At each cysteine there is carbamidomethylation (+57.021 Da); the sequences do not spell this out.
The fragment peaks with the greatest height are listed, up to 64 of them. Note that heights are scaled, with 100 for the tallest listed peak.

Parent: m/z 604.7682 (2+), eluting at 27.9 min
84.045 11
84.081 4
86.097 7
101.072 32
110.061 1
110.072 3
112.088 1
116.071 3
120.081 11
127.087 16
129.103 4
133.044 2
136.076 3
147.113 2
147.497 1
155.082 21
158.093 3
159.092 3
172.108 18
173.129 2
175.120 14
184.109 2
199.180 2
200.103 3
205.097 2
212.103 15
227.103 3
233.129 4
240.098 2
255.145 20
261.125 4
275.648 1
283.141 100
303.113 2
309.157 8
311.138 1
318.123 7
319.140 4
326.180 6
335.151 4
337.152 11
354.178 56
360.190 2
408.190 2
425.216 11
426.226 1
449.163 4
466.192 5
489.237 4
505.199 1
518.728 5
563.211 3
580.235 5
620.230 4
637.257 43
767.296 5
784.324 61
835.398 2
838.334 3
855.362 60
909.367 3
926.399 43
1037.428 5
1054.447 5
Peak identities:
y1 175.12
y2 335.15
y3 466.19
y4 580.24
y5 637.26
y6 784.32
y7 855.36
y8 926.40
b2 155.08
b3 283.14
b4 354.18
b5 425.22
y1-NH3 158.09
y2-NH3 318.12
y3-NH3 449.16
y4-NH3 563.21
y5-NH3 620.23
y6-NH3 767.30
y7-NH3 838.33
y8-NH3 909.37
y9-NH3 1037.43
b4-NH3 337.15
b5-NH3 408.19
a2 127.09
a3 255.15
QA-CO internal 172.11
QA internal 200.10
FG internal 205.10
GNM internal 303.11
FGN internal 319.14
imm Q-NH3 84.05
imm Q 101.07
imm R-NH3 112.09
imm F 120.08
imm C(cam) 133.04
Putative IDs: {"[Delta:H(2)C(2)]-AGQAAFGNMCR": 0.90}
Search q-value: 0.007

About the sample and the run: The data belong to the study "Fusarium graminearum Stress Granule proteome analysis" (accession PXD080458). The specimen is from Fusarium graminearum. For digestion, trypsin was used. The spectra were recorded on Q Exactive.